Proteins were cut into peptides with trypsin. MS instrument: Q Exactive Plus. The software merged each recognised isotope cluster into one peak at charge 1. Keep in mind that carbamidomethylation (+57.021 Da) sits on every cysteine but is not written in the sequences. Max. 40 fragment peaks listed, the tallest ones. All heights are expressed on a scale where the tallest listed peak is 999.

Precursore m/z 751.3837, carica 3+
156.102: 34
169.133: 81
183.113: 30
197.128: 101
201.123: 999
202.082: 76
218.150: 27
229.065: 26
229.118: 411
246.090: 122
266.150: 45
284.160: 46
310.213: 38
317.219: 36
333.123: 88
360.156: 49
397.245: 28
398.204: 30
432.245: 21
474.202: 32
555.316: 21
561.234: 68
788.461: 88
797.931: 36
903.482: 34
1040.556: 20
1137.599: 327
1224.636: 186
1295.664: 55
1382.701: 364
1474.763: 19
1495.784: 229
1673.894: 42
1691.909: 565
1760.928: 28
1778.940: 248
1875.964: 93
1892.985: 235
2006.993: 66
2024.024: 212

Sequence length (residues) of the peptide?
It contains 21 residues.

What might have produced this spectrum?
{"DIMNSPVISASPHDTVRDVAK": "99%"}

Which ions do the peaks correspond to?
218.150 -> y2, 317.219 -> y3, 432.245 -> y4, 788.461 -> y7, 903.482 -> y8, 1040.556 -> y9, 1137.599 -> y10, 1224.636 -> y11, 1295.664 -> y12, 1382.701 -> y13, 1495.784 -> y14, 797.931 -> y15(2+), 1691.909 -> y16, 1778.940 -> y17, 1892.985 -> y18, 2024.024 -> y19, 229.118 -> b2, 360.156 -> b3, 474.202 -> b4, 561.234 -> b5, 1673.894 -> y16-H2O, 1760.928 -> y17-H2O, 1875.964 -> y18-NH3, 2006.993 -> y19-NH3, 201.123 -> a2, 169.133 -> int. PV-CO, 197.128 -> int. PV, 202.082 -> int. NS, 246.090 -> int. MN, 266.150 -> int. SPV-H2O, 284.160 -> int. SPV, 310.213 -> int. PVI, 333.123 -> int. MNS, 397.245 -> int. SPVI, 398.204 -> int. NSPV, 555.316 -> int. PVISAS

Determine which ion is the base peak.
The peak at m/z 201.123 comes from a2, that is, the first 2 residues (DI), charge 1+, minus CO.

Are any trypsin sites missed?
The peptide has 1, after R17.

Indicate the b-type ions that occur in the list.
b2, b3, b4 and b5.